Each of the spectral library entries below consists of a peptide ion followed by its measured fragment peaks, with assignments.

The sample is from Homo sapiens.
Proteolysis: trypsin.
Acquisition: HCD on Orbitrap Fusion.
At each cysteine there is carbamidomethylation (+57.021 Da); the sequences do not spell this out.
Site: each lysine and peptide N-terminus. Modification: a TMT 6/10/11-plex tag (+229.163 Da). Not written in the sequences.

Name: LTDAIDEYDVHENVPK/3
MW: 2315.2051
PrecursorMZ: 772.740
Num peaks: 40
136.075 20 imm(Y)
166.060 5
226.270 10
230.169 44 tag ion
237.135 8 int VH
245.076 9 int DE
248.180 6
267.108 10 int HE
315.259 5 a1
343.253 9 b1
363.139 6 int HEN-H2O
376.275 27 y1
381.151 5 int HEN
444.300 4 b2
452.224 4
473.327 100 y2
476.776 8 y6++
480.215 7
559.327 22 b3
572.396 9 y3
585.380 5
586.345 5
630.365 23 b4
685.408 5
686.438 16 y4
715.447 5
743.449 17 b5
751.373 5 b11++
754.449 5
797.468 4 y5-H2O
815.481 19 y5
815.894 4 b12++
816.497 7
858.475 27 b6
873.422 5
952.538 5 y6
987.512 20 b7
1150.599 4
1265.606 49 b9
1364.671 13 b10
Estimated probability: 0.99

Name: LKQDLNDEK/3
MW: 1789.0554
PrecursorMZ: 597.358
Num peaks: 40
120.080 11
158.092 8
173.149 8
175.118 35
186.151 7
226.261 27
230.170 100 tag ion
343.253 9 b1
346.184 8
373.254 8
376.275 26 y1
416.234 9
472.301 63 b4++
476.344 7
505.318 25 y2
562.301 13
591.680 8 parent-NH3+++
592.015 9 parent-NH3+++ isotope
620.342 9 y3
643.374 20 b7++
691.354 14
708.402 7
724.406 8 y8++
734.385 12 y4
780.948 15
786.463 11
809.464 13
816.463 15
816.968 33
817.971 34
820.401 33
847.462 19 y5
919.463 16
963.478 8
1034.527 12
1035.531 36
1038.526 24
1475.806 12
1477.813 9
1479.790 12
Estimated probability: 0.99